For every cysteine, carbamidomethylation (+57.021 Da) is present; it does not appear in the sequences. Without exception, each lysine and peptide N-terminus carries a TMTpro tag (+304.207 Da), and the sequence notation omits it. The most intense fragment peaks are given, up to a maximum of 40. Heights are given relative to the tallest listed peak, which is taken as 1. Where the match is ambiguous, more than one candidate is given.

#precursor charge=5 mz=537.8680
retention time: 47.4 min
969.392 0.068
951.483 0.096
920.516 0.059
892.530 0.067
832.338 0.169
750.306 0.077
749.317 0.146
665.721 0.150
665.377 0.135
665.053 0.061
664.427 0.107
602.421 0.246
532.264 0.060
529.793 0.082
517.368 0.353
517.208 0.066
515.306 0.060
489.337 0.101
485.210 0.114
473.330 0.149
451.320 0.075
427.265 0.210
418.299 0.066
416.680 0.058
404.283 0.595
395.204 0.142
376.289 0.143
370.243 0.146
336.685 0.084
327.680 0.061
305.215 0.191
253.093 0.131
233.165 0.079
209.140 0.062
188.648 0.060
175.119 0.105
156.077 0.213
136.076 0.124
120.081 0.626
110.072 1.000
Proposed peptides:
- VLFLDHVM[+15.9949]YTIHM[+15.9949]GCHGYR [99%]
PTMs: oxidation on M8 and oxidation on M13
Molecular formula: C114[13C]7H182N30[15N]2O31S3
Calculated mass: 2684.2986 Da
Precursor mass error: +1.8 ppm
Backbone bonds with an ion: 8 of 18
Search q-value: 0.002
Organism: Homo sapiens
Observed mass: 2684.304 Da
Residues the ladder does not order: F3-H6, V7-I11, H12-M13, G14-C15, G17-Y18
Fragment annotation: y1 175.119, y3 395.204, y4 532.264, y6 749.317, y8^2 517.208, b1 404.283, b2 517.368, b6^2 515.306, y8-CH4SO^2 485.210, a1 376.289, internal DH 253.093, imm. H 110.072, imm. F 120.081, imm. Y 136.076, whole tag 305.215

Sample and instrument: The sample was obtained from Homo sapiens. Sample details: material: cells; health: childhood B cell precursor acute lymphoblastic leukemia; extract: soluble protein after heat treatment; fraction: 55. The protease here was trypsin. Mass spectrometer: Q Exactive HF. Fragmentation method: HCD.